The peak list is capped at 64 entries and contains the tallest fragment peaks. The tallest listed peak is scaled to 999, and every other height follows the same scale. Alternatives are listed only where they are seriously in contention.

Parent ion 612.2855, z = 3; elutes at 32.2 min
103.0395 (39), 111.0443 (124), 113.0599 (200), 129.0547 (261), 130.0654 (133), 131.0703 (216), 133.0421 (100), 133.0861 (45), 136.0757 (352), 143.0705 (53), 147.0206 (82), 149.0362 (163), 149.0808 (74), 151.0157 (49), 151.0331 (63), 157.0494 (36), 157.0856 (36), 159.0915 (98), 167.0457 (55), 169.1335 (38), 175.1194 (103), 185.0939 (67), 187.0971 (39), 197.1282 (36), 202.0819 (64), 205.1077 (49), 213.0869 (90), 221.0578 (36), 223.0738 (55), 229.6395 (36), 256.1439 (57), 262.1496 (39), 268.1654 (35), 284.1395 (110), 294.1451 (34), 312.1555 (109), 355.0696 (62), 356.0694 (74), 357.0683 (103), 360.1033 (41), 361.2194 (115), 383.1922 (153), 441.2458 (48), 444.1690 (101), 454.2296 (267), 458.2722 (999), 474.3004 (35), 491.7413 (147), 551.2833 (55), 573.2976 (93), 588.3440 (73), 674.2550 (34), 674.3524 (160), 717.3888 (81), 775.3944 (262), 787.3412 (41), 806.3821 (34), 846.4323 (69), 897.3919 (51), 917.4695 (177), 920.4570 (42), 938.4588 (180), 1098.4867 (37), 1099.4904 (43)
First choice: DPVAAPWC(+57.02)YTTDPSVR, 99%
Modifications: carbamidomethylation on C8
Formula: C81H119N21O26S
Monoisotopic mass: 1833.8356 Da
Precursor mass error: -0.5 ppm
Explained intensity: 57%
Source protein: Apolipoprotein(a) (LPA, P08519)
Residues: 993-1008
Precursor neutral mass: 1833.835 Da
Interpreted peaks:
458.2722 → y4
136.0757 → imm(Y)
454.2296 → b5
775.3944 → y7
938.4588 → y8
674.3524 → y6
383.1922 → b4
361.2194 → y3
284.1395 → internal PW
312.1555 → b3
175.1194 → y1
444.1690 → internal PWC(+57.02)
133.0421 → imm(C(cam))
159.0915 → imm(W)
573.2976 → y5
213.0869 → b2
185.0939 → a2
256.1439 → internal PW-28
551.2833 → b6
897.3919 → b8
441.2458 → y4-17
1099.4904 → y9 13C
169.1335 → internal PV-28
1098.4867 → y9
197.1282 → internal PV
229.6395 → y4^2+
268.1654 → internal PVA
294.1451 → b3-18

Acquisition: Sample source (organism): Homo sapiens. The study compares the proteome of high density lipoprotein (HDL) particles from patients with chronic heart failure (NYHA class IIIb) with that from healthy controls, asking how HDL composition relates to its impaired vascular function. HDL from 5 controls and 5 patients was analysed by two-dimensional LC-MS/MS, with each sample split into 7 strong cation exchange salt-step fractions. Conditions of this sample: material: high density lipoprotein (HDL) particles; clinical group: healthy control; fraction: SCX salt step 10 mM; method: 2D SCX/RP LC-MS/MS, Q Exactive. Fragmentation was done with HCD.